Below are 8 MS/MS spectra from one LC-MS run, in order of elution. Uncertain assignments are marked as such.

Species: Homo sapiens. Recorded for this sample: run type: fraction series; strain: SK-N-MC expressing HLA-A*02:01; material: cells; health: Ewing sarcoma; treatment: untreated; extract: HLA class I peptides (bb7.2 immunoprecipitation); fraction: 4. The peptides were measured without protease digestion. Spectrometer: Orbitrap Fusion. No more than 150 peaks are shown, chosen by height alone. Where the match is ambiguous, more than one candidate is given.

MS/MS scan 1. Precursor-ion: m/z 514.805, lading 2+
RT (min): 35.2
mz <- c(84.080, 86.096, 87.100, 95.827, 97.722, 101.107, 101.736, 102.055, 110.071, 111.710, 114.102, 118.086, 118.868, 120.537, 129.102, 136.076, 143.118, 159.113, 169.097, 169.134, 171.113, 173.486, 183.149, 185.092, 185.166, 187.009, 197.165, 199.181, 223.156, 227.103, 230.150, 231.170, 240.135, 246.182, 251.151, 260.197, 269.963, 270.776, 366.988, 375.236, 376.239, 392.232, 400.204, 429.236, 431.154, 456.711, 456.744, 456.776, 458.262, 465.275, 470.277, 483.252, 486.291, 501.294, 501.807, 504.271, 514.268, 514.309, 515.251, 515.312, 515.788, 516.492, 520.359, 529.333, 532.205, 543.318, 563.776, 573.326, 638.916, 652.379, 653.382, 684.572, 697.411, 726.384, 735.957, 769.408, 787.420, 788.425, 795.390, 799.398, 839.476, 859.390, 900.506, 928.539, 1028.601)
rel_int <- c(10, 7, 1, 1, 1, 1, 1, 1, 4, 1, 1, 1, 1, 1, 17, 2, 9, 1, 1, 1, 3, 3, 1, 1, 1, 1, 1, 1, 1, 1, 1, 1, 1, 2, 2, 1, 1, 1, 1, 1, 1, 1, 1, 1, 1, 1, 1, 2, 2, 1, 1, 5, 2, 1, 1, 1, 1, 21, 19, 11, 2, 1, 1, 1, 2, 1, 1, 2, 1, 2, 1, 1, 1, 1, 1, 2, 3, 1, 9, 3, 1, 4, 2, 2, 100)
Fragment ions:
m/z 260.197: y2 +KL
m/z 486.291: y4 +PE
m/z 573.326: y5 +S
m/z 787.420: y7 +VD
m/z 900.506: y8 +I
m/z 543.318: b5
m/z 769.408: b7 +PE
m/z 101.107: a1
m/z 1028.601: precursor
m/z 84.080: imm. K-NH3
m/z 86.096: imm. L/I
m/z 102.055: imm. E
m/z 87.100: imm. L/I isotope
m/z 788.425: y7 isotope
Peptide matches:
#1 KIVDSPEKL: 0.90

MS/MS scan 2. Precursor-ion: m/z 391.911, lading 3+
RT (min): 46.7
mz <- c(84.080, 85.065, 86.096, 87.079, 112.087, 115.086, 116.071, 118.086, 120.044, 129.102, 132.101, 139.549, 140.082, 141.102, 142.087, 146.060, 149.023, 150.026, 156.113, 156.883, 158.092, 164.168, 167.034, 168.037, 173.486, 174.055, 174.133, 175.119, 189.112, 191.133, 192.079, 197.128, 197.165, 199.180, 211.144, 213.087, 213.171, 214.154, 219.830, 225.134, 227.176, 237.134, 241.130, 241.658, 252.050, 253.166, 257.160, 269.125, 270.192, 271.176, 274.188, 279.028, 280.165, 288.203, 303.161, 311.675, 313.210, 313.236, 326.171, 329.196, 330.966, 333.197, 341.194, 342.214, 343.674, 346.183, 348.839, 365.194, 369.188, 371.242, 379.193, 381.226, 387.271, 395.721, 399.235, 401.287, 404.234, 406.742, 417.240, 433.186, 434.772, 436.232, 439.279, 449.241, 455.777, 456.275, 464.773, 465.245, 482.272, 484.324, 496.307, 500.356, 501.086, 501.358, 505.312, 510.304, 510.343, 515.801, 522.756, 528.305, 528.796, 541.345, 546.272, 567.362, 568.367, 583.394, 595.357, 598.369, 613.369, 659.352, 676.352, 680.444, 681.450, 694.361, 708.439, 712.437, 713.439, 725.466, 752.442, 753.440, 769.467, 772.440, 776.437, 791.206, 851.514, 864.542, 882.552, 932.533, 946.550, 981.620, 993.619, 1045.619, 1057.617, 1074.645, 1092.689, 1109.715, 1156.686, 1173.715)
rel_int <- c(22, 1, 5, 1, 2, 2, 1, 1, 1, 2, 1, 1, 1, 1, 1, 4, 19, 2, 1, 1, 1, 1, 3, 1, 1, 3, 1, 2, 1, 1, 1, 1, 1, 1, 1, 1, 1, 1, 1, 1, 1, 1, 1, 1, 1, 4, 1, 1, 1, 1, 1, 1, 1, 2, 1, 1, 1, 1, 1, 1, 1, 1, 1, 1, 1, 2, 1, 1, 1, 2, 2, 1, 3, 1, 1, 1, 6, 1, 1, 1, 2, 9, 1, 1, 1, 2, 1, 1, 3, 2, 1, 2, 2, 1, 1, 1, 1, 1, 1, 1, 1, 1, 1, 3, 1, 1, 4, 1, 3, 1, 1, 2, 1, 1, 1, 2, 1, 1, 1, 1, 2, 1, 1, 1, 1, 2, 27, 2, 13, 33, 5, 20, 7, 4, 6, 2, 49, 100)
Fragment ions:
m/z 118.086: y1 +V
m/z 274.188: y2 +R
m/z 387.271: y3 +I
m/z 500.356: y4 +L
m/z 776.437: y6 +EM[Oxidation]
m/z 932.533: y7 +R
m/z 1045.619: y8 +L
m/z 257.160: y2-NH3
m/z 583.394: y5-CH4SO
m/z 712.437: y6-CH4SO
m/z 981.620: y8-CH4SO
m/z 191.133: b3-NH3++
m/z 510.304: b4-NH3
m/z 1173.715: precursor
m/z 84.080: imm. K-NH3
m/z 86.096: imm. L/I
m/z 112.087: imm. R-NH3
m/z 501.358: y4 isotope
m/z 713.439: y6-CH4SO isotope
Peptide matches:
#1 KLREM[Oxidation]LIRV: 0.45
#2 KLERLM[Oxidation]VRI: 0.25
Different peptides fit this precursor.

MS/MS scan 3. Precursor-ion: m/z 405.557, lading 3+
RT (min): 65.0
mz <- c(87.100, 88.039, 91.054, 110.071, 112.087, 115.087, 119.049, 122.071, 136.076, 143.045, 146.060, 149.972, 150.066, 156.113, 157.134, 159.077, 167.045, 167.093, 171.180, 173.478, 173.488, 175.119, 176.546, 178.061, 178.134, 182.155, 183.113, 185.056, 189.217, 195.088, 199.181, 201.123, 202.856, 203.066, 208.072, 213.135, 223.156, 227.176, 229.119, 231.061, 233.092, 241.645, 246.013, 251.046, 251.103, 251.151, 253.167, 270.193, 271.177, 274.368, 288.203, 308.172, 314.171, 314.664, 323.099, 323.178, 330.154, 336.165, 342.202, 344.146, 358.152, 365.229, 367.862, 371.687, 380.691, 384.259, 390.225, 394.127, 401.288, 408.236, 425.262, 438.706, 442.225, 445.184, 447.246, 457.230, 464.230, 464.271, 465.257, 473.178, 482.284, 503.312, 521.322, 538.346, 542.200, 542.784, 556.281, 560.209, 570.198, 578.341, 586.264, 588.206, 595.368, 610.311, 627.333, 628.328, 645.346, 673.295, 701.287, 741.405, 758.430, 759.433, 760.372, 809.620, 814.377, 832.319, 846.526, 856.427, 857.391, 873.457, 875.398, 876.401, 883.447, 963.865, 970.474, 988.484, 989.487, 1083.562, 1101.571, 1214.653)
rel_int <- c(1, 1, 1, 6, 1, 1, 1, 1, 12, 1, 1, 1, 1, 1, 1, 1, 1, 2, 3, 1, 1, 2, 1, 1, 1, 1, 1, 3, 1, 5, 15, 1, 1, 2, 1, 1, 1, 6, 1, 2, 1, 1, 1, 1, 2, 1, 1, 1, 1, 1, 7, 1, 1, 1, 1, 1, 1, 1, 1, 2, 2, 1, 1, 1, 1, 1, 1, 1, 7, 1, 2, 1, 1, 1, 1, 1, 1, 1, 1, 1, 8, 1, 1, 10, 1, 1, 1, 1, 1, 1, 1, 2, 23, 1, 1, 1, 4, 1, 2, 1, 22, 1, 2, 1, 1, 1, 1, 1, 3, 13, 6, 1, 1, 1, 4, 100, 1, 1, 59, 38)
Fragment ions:
m/z 175.119: y1 +R
m/z 288.203: y2 +I
m/z 425.262: y3 +H
m/z 213.135: y3++
m/z 482.284: y4 +G
m/z 241.645: y4++
m/z 645.346: y5 +Y
m/z 323.178: y5++
m/z 760.372: y6 +D
m/z 380.691: y6++
m/z 875.398: y7 +D
m/z 988.484: y8 +L
m/z 1101.571: y9 +L
m/z 367.862: y9+++
m/z 227.176: b2 +IL
m/z 464.230: b8++
m/z 270.193: y2-H2O
m/z 271.177: y2-NH3
m/z 408.236: y3-NH3
m/z 464.271: y4-H2O
m/z 465.257: y4-NH3
m/z 314.664: y5-NH3++
m/z 371.687: y6-H2O++
m/z 857.391: y7-H2O
m/z 970.474: y8-H2O
m/z 1083.562: y9-H2O
m/z 199.181: a2
m/z 1214.653: precursor
m/z 167.093: int. GH-CO
m/z 195.088: int. GH
m/z 201.123: int. LD-CO
m/z 203.066: int. DD-CO
m/z 223.156: int. HI-CO
m/z 229.119: int. LD
m/z 231.061: int. DD
m/z 251.151: int. HI
m/z 308.172: int. GHI
m/z 342.202: int. LLD
m/z 344.146: int. LDD
m/z 358.152: int. YGH
m/z 394.127: int. DDY
m/z 457.230: int. LLDD
m/z 473.178: int. DYGH
m/z 88.039: imm. D
m/z 110.071: imm. H
m/z 112.087: imm. R-NH3
m/z 136.076: imm. Y
m/z 876.401: y7 isotope
m/z 989.487: y8 isotope
Peptide matches:
#1 ILLDDYGHIR: 0.90
#2 LLDDYGHIRI: 0.10
Different peptides fit this precursor.

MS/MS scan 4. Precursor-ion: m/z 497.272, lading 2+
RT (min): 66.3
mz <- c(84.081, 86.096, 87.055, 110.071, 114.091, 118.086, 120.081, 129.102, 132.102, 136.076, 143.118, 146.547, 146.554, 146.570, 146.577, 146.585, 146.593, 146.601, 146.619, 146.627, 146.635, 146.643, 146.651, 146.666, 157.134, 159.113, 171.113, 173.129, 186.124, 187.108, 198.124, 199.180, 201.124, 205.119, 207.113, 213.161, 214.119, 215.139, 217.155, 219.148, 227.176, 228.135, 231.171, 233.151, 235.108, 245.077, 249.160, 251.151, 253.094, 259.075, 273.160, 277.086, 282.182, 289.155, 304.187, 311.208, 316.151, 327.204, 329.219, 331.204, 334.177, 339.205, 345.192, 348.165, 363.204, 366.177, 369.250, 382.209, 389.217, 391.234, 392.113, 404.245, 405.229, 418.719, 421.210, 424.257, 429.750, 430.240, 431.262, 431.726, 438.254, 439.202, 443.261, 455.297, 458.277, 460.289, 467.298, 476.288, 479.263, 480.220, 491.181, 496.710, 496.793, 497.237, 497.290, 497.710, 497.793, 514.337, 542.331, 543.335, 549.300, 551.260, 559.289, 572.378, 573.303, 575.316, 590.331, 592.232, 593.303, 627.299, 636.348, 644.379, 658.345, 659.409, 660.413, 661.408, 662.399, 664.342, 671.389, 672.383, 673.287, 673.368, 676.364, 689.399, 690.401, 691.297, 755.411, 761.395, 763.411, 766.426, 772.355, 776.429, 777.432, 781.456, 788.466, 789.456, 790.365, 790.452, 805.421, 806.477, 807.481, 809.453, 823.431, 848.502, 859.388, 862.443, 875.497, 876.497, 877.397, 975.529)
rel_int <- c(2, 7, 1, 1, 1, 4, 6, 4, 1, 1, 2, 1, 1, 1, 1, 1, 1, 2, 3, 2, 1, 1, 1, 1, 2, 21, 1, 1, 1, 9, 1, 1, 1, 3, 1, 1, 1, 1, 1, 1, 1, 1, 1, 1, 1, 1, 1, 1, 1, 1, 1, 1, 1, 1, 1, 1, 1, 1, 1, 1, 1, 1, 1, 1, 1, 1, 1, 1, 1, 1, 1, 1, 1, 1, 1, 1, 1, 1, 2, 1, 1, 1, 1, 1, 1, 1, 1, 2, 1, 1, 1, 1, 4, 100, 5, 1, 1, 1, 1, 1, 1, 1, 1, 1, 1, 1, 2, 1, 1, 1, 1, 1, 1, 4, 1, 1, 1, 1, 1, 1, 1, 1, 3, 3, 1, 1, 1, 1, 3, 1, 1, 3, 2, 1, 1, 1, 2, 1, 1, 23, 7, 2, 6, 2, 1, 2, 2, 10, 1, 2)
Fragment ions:
m/z 132.102: y1 +L
m/z 233.151: y2 +T
m/z 304.187: y3 +A
m/z 460.289: y4 +R
m/z 575.316: y5 +D
m/z 676.364: y6 +T
m/z 823.431: y7 +F
m/z 171.113: b2 +GL
m/z 761.395: b7
m/z 862.443: b8 +T
m/z 431.726: b8++
m/z 114.091: y1-H2O
m/z 215.139: y2-H2O
m/z 443.261: y4-NH3
m/z 805.421: y7-H2O
m/z 143.118: a2
m/z 86.096: imm. L/I
m/z 120.081: imm. F
Peptide matches:
#1 GLFTDRATL: 0.65
Further peaks fit a co-eluting peptide: SVFSKINVV, 2+, precursor 496.79. Ions: y1 118.086, b2 187.108, y2 217.155, b3 334.177, b4 421.210, b5 549.300, y5 572.378, y6 659.409, b7 776.429, y7 806.477, b8 875.497

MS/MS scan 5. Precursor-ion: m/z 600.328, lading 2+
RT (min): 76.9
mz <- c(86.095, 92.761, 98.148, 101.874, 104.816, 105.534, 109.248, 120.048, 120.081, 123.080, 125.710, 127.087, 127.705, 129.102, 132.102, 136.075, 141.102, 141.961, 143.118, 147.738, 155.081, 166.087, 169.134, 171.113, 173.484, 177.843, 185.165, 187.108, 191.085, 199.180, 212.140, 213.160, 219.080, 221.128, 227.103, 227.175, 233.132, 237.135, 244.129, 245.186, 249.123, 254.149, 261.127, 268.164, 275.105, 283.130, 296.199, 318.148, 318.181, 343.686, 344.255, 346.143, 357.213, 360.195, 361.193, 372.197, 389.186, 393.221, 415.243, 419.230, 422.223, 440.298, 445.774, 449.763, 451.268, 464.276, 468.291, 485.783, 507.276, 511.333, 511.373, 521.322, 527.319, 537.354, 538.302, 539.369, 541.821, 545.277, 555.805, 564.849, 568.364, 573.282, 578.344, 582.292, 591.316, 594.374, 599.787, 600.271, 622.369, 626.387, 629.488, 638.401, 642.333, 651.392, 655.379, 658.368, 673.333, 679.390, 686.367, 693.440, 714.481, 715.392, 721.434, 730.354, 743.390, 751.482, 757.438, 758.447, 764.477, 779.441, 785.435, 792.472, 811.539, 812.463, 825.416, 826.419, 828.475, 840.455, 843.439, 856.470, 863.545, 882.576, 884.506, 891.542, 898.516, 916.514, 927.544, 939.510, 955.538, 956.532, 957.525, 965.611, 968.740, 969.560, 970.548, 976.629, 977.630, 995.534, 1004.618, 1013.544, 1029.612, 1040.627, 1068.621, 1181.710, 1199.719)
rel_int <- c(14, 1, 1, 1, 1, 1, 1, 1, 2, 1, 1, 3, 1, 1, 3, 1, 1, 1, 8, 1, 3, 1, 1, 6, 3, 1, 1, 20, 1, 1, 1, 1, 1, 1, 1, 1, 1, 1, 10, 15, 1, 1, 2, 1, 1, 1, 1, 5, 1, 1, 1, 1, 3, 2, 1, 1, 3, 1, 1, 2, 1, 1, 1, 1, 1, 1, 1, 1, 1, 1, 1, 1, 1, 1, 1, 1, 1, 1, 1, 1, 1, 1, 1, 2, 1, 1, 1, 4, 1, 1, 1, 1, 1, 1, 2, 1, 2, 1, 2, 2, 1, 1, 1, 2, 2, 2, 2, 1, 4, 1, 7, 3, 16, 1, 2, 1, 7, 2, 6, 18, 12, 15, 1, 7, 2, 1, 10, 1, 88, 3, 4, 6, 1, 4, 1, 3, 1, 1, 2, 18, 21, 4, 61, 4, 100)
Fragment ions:
m/z 187.108: y2 +PA
m/z 244.129: y3 +G
m/z 357.213: y4 +L
m/z 527.319: y6 +GL
m/z 655.379: y8 +GA
m/z 840.455: y10 +GQ
m/z 261.127: b2 +M[Oxidation]L
m/z 360.195: b3 +V
m/z 545.277: b5 +GQ
m/z 673.333: b7 +GA
m/z 730.354: b8 +G
m/z 843.439: b9 +L
m/z 1013.544: b11 +LG
m/z 296.199: b3-CH4SO
m/z 538.302: b6-CH4SO
m/z 779.441: b9-CH4SO
m/z 995.534: b11-H2O
m/z 120.048: a1
m/z 233.132: a2
m/z 591.316: precursor-H2O++
m/z 86.095: imm. L/I
Peptide matches:
#1 M[Oxidation]LVGQGAGLLGPA: 0.99

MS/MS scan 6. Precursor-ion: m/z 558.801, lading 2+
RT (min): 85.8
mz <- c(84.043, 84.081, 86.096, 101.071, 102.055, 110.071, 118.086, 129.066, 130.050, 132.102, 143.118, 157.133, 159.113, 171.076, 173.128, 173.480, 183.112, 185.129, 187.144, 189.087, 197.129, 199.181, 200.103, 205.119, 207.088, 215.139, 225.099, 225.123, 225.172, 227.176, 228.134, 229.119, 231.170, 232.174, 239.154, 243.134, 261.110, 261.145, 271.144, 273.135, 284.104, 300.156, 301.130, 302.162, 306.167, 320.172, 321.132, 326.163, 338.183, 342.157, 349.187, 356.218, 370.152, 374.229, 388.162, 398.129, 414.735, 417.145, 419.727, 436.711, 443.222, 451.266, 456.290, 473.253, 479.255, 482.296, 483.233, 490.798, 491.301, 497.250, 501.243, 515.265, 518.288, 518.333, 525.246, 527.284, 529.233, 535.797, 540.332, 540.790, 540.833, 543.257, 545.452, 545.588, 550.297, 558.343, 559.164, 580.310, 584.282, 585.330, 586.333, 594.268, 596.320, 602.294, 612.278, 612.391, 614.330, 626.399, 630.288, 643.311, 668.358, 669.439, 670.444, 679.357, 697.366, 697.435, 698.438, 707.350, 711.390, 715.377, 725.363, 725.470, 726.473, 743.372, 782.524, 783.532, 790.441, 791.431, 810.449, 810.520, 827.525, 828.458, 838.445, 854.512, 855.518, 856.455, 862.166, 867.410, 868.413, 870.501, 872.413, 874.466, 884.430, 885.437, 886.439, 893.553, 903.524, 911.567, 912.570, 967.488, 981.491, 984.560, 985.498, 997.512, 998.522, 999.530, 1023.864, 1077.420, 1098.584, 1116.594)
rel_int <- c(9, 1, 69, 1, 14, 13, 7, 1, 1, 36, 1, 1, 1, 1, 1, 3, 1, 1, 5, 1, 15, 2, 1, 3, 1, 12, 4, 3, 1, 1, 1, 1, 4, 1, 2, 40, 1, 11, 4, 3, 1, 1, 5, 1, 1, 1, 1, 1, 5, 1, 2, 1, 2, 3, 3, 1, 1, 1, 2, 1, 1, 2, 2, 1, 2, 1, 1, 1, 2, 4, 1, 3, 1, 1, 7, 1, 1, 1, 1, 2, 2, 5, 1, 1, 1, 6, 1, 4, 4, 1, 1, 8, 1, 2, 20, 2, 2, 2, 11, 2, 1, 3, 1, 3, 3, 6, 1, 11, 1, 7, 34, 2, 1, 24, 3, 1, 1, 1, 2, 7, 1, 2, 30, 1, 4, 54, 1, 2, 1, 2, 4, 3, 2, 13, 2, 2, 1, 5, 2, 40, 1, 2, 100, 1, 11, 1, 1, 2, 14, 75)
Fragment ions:
m/z 132.102: y1 +L
m/z 261.145: y2 +E
m/z 374.229: y3 +L
m/z 874.466: y7
m/z 243.134: b2 +EL
m/z 543.257: b4 +YH
m/z 630.288: b5 +S
m/z 743.372: b6 +L
m/z 856.455: b7 +L
m/z 985.498: b8 +E
m/z 356.218: y3-H2O
m/z 225.123: b2-H2O
m/z 525.246: b4-H2O
m/z 612.278: b5-H2O
m/z 725.363: b6-H2O
m/z 838.445: b7-H2O
m/z 419.727: b7-H2O++
m/z 967.488: b8-H2O
m/z 102.055: a1
m/z 215.139: a2
m/z 515.265: a4
m/z 602.294: a5
m/z 715.377: a6
m/z 828.458: a7
m/z 1116.594: precursor
m/z 199.181: int. LL-CO
m/z 207.088: int. HS-H2O
m/z 225.099: int. HS
m/z 227.176: int. LL
m/z 273.135: int. YH-CO
m/z 301.130: int. YH
m/z 320.172: int. HSL-H2O
m/z 338.183: int. HSL
m/z 370.152: int. YHS-H2O
m/z 388.162: int. YHS
m/z 451.266: int. HSLL
m/z 501.243: int. LYHS
m/z 84.043: imm. E-H2O
m/z 86.096: imm. L/I
m/z 110.071: imm. H
Peptide matches:
#1 ELYHSLLEL: 0.95
Further peaks fit a co-eluting peptide: RLSVLGAITSV, 2+, precursor 558.34. Ions: y1 118.086, y2 205.119, y3 306.167, b4 456.290, b6 626.399, b7 697.435, b8 810.520, b9 911.567

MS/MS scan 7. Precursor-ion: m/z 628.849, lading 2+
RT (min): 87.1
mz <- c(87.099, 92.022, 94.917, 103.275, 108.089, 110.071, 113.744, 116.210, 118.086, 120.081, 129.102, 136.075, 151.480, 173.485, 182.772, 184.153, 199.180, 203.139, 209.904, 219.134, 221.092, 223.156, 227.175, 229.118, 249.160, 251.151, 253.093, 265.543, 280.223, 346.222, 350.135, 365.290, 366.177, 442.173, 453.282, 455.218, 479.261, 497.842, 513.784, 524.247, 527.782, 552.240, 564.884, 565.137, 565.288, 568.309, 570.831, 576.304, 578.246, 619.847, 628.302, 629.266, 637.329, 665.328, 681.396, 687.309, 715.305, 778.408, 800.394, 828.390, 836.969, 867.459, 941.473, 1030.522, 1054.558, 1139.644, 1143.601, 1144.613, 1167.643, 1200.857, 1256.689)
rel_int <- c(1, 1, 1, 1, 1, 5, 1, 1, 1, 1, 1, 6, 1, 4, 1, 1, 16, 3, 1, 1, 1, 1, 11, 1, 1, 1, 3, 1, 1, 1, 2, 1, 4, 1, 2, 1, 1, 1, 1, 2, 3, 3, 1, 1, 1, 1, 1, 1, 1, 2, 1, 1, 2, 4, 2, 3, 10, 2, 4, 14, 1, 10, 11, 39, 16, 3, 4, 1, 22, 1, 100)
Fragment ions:
m/z 203.139: y2 +LA
m/z 453.282: y4 +HI
m/z 568.309: y5 +D
m/z 681.396: y6 +L
m/z 867.459: y8 +GE
m/z 1030.522: y9 +Y
m/z 1143.601: y10 +L
m/z 227.175: b2 +IL
m/z 576.304: b5 +YGE
m/z 941.473: b8 +LDH
m/z 1054.558: b9 +I
m/z 527.782: b9++
m/z 1167.643: b10 +L
m/z 199.180: a2
m/z 1139.644: a10
m/z 619.847: precursor-H2O++
m/z 1256.689: precursor
m/z 221.092: int. YG
m/z 223.156: int. HI-CO
m/z 229.118: int. LD
m/z 251.151: int. HI
m/z 253.093: int. DH
m/z 350.135: int. YGE
m/z 366.177: int. LDH
m/z 479.261: int. LDHI
m/z 110.071: imm. H
m/z 136.075: imm. Y
m/z 1144.613: y10 isotope
Peptide matches:
#1 ILYGELDHILA: 0.95

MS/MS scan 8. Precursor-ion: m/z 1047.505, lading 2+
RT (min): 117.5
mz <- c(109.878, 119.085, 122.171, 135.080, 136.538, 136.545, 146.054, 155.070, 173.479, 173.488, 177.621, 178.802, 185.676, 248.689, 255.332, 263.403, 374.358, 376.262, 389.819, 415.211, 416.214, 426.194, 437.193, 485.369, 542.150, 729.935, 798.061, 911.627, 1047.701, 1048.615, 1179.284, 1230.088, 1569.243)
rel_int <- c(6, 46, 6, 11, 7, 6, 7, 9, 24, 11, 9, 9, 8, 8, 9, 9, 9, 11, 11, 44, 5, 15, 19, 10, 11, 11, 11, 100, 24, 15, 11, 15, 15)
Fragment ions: no assignments
Peptide matches: no reliable match